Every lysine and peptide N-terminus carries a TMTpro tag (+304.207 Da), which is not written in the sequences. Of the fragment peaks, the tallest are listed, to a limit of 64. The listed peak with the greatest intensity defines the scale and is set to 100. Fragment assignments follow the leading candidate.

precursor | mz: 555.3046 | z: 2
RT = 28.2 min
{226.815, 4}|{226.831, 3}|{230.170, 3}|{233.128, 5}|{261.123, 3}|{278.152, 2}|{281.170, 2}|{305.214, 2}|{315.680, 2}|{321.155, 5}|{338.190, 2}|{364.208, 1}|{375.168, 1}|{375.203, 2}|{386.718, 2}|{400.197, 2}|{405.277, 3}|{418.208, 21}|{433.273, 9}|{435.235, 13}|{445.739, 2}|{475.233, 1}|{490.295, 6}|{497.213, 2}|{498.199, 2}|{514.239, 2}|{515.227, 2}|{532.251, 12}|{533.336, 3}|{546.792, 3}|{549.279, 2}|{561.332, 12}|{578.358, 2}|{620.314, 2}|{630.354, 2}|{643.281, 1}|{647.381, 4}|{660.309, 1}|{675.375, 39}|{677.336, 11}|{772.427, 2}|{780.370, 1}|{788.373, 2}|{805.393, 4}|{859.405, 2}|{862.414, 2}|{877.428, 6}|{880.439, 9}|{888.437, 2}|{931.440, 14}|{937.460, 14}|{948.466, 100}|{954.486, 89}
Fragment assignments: 675.375 is b4, 418.208 is y3-17, 435.235 is y3, 561.332 is b3, 532.251 is y4-17, 677.336 is y6, 433.273 is b1, 490.295 is b2, 321.155 is y2-17, 647.381 is a4, 533.336 is a3, 546.792 is prec-17^2, 405.277 is a1, 305.214 is intact tag, 549.279 is y4, 620.314 is y5, 772.427 is b5, 375.168 is NPY internal, 660.309 is y6-17
Plausible peptides: {"QGANPYR": "99%"}
Chemical formula: C42[13C]7H77N13[15N]2O14 | Precursor error: -0.3 ppm | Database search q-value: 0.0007 | Protein's organism: Bdellovibrio bacteriovorus

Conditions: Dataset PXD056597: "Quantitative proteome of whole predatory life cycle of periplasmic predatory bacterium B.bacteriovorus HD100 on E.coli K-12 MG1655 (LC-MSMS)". The sample material stems from Bdellovibrio bacteriovorus HD100. Conditions of this sample: strain: HD100 and K-12 MG1655; material: cell pellet; genotype: wild type; medium: Ca/HEPES buffer. The proteins had been digested by trypsin. Recorded on Orbitrap Fusion Lumos.